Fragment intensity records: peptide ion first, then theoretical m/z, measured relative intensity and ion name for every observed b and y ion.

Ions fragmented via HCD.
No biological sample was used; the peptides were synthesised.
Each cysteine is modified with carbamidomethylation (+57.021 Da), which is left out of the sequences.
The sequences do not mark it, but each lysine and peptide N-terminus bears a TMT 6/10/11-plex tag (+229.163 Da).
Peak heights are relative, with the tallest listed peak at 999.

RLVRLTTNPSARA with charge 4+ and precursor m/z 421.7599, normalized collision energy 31
246.156 40 y2
251.143 679 y5(2+)
252.180 10 b4(3+)
289.875 20 b5(3+)
317.193 210 y3
323.557 90 b6(3+)
357.240 50 b7(3+)
377.766 40 b4(2+)
395.254 180 b8(3+)
404.225 689 y4
434.308 60 b5(2+)
484.832 150 b6(2+)
499.355 40 b2
501.278 999 y5
535.356 310 b7(2+)
592.377 779 b8(2+)
615.321 40 y6

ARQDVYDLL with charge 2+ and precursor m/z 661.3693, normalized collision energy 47
132.102 40 y1
245.186 20 y2
301.207 60 b1
350.701 999 b4(2+)
400.235 60 b5(2+)
457.308 70 b2
481.766 50 b6(2+)
539.280 160 b7(2+)
585.367 20 b3
700.394 140 b4
799.462 20 b5
962.526 10 b6
1077.553 30 b7

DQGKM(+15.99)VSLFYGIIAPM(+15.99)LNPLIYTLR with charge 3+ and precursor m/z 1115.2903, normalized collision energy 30
175.119 38 y1
345.197 57 b1
389.251 38 y3
552.314 94 y4
567.323 38 b6(2+)
610.839 75 b7(2+)
665.398 38 y5
667.381 189 b8(2+)
673.879 320 y11(2+)
709.397 94 y12(2+)
740.915 320 b9(2+)
822.447 358 b10(2+)
850.958 698 b11(2+)
907.500 999 b12(2+)
932.524 170 y16(2+)
964.042 848 b13(2+)
989.578 113 y8
999.560 999 b14(2+)
1102.662 75 y9
1121.604 19 b16(2+)
1133.639 19 b6
1235.168 57 b18(2+)
1249.697 38 y10
1333.755 38 b8
1346.750 773 y11
1417.787 320 y12
1480.823 19 b9
1530.871 170 y13
1643.887 38 b10
1700.977 75 y15
1864.040 19 y16

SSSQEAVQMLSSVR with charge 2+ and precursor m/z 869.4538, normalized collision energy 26
175.119 999 y1
274.187 90 y2
317.202 549 b1
361.219 130 y3
404.234 340 b2
448.251 260 y4
491.266 210 b3
561.336 230 y5
619.325 320 b4
692.376 220 y6
748.367 739 b5
819.405 669 b6
820.435 559 y7
918.473 649 b7
919.503 509 y8
990.540 709 y9
1046.532 490 b8
1119.583 320 y10
1177.572 430 b9
1247.641 250 y11
1290.656 340 b10
1334.673 330 y12
1377.688 170 b11
1421.705 470 y13
1464.720 130 b12
1563.789 190 b13

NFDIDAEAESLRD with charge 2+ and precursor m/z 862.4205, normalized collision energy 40
290.146 140 y2
344.213 569 b1
403.230 140 y3
490.262 320 y4
491.282 260 b2
606.308 999 b3
690.342 360 y6
719.393 150 b4
834.419 789 b5
890.421 829 y8
905.457 320 b6
1005.448 110 y9
1034.499 260 b7
1105.536 150 b8
1118.532 320 y10
1234.579 130 b9

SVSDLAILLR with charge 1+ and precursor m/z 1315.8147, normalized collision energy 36
175.119 190 y1
288.203 40 y2
317.202 100 b1
401.287 60 y3
416.271 100 b2
503.303 40 b3
514.371 50 y4
585.408 60 y5
618.330 699 b4
698.492 849 y6
731.414 470 b5
802.451 999 b6
813.519 40 y7
900.551 30 y8
915.535 679 b7
999.620 30 y9
1028.619 380 b8
1141.703 170 b9

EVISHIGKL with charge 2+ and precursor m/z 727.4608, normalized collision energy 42
359.213 999 b1
442.282 40 y6(2+)
458.281 809 b2
489.360 110 y2
546.381 709 y3
571.365 480 b3
658.397 529 b4
659.465 380 y4
661.913 70 b8(2+)
795.456 370 b5
796.524 180 y5
883.556 290 y6
908.540 90 b6
965.562 50 b7
996.640 80 y7
1095.709 40 y8

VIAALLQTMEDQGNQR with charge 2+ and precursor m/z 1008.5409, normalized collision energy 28
329.239 779 b1
442.323 500 b2
513.360 440 b3
584.397 569 b4
602.300 999 y5
697.481 629 b5
810.565 699 b6
938.624 400 b7
977.411 200 y8
1078.458 290 y9
1206.517 430 y10
1299.754 240 b10
1319.601 440 y11
1414.781 440 b11
1432.685 250 y12
1503.722 300 y13
1574.759 310 y14
1687.843 210 y15